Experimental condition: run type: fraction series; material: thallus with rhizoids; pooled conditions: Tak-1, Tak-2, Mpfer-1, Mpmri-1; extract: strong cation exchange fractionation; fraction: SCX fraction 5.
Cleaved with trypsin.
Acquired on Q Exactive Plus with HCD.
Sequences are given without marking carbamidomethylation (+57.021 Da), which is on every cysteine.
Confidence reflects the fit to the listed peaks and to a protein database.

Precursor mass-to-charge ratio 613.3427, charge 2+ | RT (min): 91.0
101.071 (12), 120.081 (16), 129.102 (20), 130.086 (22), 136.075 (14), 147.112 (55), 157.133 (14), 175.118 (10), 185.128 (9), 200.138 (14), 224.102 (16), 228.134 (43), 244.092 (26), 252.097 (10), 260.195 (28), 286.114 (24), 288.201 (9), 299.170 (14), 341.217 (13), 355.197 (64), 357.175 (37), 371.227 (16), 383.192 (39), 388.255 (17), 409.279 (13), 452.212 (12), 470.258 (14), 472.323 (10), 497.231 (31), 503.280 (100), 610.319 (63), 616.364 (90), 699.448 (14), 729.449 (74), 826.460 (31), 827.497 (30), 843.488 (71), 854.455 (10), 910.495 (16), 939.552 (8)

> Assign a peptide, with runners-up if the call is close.
- [Gln->pyro-Glu]-QSALNLIDQIK, secure, 99%

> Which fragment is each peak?
147.112 y1, 260.195 y2, 388.255 y3, 503.280 y4, 616.364 y5, 729.449 y6, 843.488 y7, 383.192 b4, 497.231 b5, 610.319 b6, 129.102 y1-18, 130.086 y1-17, 371.227 y3-17, 826.460 y7-17, 939.552 y8-17, 252.097 b3-18, 355.197 a4, 157.133 int. AL-28, 185.128 int. AL, 200.138 int. LN-28, 228.134 int. LN, 244.092 int. DQ, 299.170 int. ALN, 341.217 int. LNL, 357.175 int. IDQ, 470.258 int. LIDQ, 101.071 imm Q

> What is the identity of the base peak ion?
m/z 503.280 is labelled y4, which refers to the last 4 residues (DQIK), charge 1+.

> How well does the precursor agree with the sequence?
The error is -0.5 ppm, given a calculated m/z of 613.3430.

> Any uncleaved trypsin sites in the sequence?
No missed sites.

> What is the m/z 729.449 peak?
The ion at m/z 729.449 is y6, corresponding to the last 6 residues (LIDQIK), charge 1+.